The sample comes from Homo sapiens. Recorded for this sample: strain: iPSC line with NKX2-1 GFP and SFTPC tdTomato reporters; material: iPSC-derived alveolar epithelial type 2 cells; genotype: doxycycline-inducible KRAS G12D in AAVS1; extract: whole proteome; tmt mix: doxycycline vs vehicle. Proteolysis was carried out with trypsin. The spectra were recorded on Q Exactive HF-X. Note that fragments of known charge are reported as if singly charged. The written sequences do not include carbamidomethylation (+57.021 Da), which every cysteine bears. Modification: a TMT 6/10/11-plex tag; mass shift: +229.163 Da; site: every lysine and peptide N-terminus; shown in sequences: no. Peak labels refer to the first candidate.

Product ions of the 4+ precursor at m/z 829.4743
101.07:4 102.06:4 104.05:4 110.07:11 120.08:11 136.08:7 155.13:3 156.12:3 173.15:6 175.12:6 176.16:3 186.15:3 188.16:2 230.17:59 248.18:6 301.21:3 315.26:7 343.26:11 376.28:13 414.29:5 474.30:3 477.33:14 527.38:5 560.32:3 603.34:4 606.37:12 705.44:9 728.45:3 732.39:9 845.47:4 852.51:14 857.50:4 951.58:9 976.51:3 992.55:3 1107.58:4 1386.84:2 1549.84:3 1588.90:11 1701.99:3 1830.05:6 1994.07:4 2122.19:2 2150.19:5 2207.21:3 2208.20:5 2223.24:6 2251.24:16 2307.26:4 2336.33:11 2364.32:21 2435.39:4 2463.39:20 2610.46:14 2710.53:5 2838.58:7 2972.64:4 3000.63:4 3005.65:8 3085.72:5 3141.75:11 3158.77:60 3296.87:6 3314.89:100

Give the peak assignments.
376.28 = y1 +K | 477.33 = y2 +T | 606.37 = y3 +E | 705.44 = y4 +V | 852.51 = y5 +F | 951.58 = y6 +V | 2972.64 = y19 | 343.26 = b1 +L | 474.30 = b2 +M | 603.34 = b3 +E | 732.39 = b4 +E | 845.47 = b5 +I | 976.51 = b6 +M | 1549.84 = b9 +SEK | 2150.19 = b12 +ENK | 2251.24 = b13 +T | 2364.32 = b14 +I | 2463.39 = b15 +V | 2610.46 = b16 +F | 2838.58 = b18 +VE | 315.26 = a1 | 2122.19 = a12 | 2223.24 = a13 | 2336.33 = a14 | 2435.39 = a15 | 3314.89 = prec | 102.06 = Imm-E | 104.05 = Imm-M | 120.08 = Imm-F | 230.17 = whole tag

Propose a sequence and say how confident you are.
1. LMEEIMSEKENKTIVFVETK (very strong)